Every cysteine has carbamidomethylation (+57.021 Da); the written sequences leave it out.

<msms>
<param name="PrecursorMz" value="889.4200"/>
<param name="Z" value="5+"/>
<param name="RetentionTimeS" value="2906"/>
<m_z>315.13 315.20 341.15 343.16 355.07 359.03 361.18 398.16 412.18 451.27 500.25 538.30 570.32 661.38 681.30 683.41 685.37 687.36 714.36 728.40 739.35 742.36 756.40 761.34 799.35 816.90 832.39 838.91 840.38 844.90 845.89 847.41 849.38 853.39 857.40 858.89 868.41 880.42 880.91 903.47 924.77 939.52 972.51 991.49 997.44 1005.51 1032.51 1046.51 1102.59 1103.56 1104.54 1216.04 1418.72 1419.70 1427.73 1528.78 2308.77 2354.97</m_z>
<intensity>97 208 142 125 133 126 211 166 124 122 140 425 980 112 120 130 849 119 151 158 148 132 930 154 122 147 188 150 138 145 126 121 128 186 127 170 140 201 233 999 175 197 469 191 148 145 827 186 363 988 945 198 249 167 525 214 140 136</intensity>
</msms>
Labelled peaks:
ion	m/z
y3	451.27
y4	538.30
y5	685.37
y6	756.40
y7	903.47
y8	1032.51
y9	1103.56
y12	1427.73
y13	1528.78
int. GDAA	315.13
int. DPQG	398.16
Ranked matches:
  EDPQGDAAQKTDTSHHDQDHPTFNKITPNLAEFAFSLYR isolated at M+1 | 0.55

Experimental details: Sample origin: Homo sapiens. Pilot study comparing proteomics quantification strategies (label-free, tandem mass tag labelling and data-independent acquisition) on lung squamous cell carcinomas and adjacent lung tissues. This dataset is the label-free arm: four tumour and four adjacent non-tumour tissue samples, each split into 12 basic reversed-phase fractions and injected in duplicate. The sample: material: lung tissue; clinical group: lung squamous cell carcinoma tumor; method: label-free LC-MS/MS, Q Exactive, basic reversed-phase fractionation; fraction: bRPLC fraction 02. The fragments were produced by HCD.